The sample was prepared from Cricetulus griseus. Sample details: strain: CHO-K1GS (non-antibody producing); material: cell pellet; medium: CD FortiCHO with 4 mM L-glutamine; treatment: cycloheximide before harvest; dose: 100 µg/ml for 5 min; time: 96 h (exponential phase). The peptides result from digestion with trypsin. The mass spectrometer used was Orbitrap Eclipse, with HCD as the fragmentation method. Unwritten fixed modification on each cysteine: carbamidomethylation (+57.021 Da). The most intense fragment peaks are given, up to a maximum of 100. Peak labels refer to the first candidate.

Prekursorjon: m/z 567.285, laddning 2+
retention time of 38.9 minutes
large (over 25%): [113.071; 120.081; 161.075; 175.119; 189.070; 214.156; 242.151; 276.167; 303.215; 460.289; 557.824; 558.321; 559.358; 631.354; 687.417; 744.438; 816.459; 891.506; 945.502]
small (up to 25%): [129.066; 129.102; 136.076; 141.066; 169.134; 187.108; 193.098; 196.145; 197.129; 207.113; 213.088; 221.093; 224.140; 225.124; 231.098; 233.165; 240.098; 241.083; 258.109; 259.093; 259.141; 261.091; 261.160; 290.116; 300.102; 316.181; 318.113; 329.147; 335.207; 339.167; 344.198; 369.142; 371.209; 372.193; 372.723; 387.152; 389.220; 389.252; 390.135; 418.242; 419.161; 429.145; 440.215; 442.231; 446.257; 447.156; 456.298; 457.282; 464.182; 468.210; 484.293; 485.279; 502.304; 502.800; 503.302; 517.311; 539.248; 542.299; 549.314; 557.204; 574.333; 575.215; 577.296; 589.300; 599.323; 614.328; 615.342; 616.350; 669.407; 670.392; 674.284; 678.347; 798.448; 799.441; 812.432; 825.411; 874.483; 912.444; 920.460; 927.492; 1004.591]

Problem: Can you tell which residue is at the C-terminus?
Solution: R = arginine.

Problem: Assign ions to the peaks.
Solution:
  175.12 y_1
  276.17 y_2
  389.25 y_3
  460.29 y_4
  559.36 y_5
  687.42 y_6
  816.46 y_7
  945.50 y_8
  189.07 b_2
  318.11 b_3
  447.16 b_4
  575.22 b_5
  674.28 b_6
  259.14 y_2-NH3
  669.41 y_6-H2O
  670.39 y_6-NH3
  335.21 y_6-H2O 2+
  798.45 y_7-H2O
  799.44 y_7-NH3
  927.49 y_8-H2O
  300.10 b_3-H2O
  429.15 b_4-H2O
  557.20 b_5-H2O
  161.08 a_2
  290.12 a_3
  419.16 a_4
  369.14 int. EEQ-H2O
  387.15 int. EEQ
  390.14 int. MEE

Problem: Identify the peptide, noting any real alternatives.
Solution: GMEEQVAITR (99%)
Probable second peptide in the scan: QIFLGGVDKR/2 at m/z 566.83, with b_2 242.15, y_2 303.22, b_3 389.22, y_3 418.24, b_4 502.30, y_4 517.31, y_5 574.33, b_6 616.35, y_6 631.35, y_7 744.44, y_8 891.51, y_9 1004.59